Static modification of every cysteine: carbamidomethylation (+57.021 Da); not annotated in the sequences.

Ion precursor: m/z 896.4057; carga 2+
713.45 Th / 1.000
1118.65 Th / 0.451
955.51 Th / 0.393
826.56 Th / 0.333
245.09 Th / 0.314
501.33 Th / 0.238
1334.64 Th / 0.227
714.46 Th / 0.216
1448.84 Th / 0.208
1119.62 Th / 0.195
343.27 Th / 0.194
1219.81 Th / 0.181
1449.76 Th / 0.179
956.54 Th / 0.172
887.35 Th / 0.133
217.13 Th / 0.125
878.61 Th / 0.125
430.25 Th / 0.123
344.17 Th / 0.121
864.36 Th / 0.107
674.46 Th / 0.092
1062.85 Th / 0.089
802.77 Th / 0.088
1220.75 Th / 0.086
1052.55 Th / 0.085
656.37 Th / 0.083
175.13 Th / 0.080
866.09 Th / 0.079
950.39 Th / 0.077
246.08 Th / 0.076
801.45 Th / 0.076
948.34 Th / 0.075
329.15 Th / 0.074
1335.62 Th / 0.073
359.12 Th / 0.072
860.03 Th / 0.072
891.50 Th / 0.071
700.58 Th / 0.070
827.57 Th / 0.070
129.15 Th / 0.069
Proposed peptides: {"DEVNDTYELPDASPAR": "high"}
Molecular formula: C75H114N20O31 | Calculated mass: 1790.7959 Da | Share of listed intensity explained: 77% | Bond coverage: 11 of 15 | Protein: Uncharacterized protein (TGME49_221870, S8GJI9) | Species: Toxoplasma gondii | Measured neutral mass: 1790.797 Da | Stretches of unproven order: D1-E2, P10-D11, A12-S13, P14-A15
Peak identities: y1 (175.13); a2 (217.13); b2 (245.09); y3 (343.27); y4 or a4 (430.25); y5 (501.33); b6-H2O (656.37); b6 (674.46); y7 (713.45); y7 isotope (714.46); y8 (826.56); y8 isotope (827.57); prec-H2O^2+ (887.35); b8-H2O (948.34); y9 (955.51); y9 isotope (956.54); y10 (1118.65); y10 isotope (1119.62); y11 (1219.81); y11 isotope (1220.75); y12 (1334.64); y12 isotope (1335.62); y13 (1448.84)

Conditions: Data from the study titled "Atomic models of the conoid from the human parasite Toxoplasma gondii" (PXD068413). In terms of species, the sample is from Toxoplasma gondii. Proteins were subjected to digestion with trypsin. MS instrument: Orbitrap Eclipse. Fragment m/z values are accurate only to about 0.5.